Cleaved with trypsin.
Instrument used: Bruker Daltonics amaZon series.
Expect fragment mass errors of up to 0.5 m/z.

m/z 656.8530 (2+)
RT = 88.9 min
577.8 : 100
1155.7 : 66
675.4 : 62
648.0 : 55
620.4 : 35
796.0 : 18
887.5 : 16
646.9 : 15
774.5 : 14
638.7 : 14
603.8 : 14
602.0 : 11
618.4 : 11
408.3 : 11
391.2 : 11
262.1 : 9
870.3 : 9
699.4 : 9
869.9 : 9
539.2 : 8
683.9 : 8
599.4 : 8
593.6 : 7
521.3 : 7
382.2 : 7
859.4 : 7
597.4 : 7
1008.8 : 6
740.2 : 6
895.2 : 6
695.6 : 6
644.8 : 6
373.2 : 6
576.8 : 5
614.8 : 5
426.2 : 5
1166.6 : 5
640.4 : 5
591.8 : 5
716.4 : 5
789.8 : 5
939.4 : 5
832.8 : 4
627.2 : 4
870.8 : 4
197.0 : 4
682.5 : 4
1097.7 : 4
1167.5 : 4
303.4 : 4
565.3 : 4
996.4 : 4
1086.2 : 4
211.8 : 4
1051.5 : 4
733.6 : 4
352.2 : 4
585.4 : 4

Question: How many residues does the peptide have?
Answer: 13 residues.

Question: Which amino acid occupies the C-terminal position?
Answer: Lysine, i.e. K.

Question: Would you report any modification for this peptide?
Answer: No reportable modification.

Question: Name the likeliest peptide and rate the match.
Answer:
  GTPGLIVGNIEDK - high

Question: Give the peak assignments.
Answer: 262.1: y2, 373.2: y3-H2O, 391.2: y3, 408.3: b5-H2O, 426.2: b5, 521.3: b6-H2O, 539.2: b6, 577.8: y11^2, 618.4: y5, 620.4: b7-H2O, 638.7: b7, 648.0: p-H2O^2, 675.4: y6, 695.6: b8, 774.5: y7, 887.5: y8, 1051.5: b11, 1166.6: b12, 1167.5: b12+i

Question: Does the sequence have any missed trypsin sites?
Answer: No site was missed.

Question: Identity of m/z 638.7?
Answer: What appears at m/z 638.7 is b7, namely the first 7 residues (GTPGLIV), charge 1+.

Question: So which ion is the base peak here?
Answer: For m/z 577.8, the assignment is y11^2: the last 11 residues (PGLIVGNIEDK), charge 2+.

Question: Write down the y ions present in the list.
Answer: y2, y3, y5, y6, y7, y8 and y11.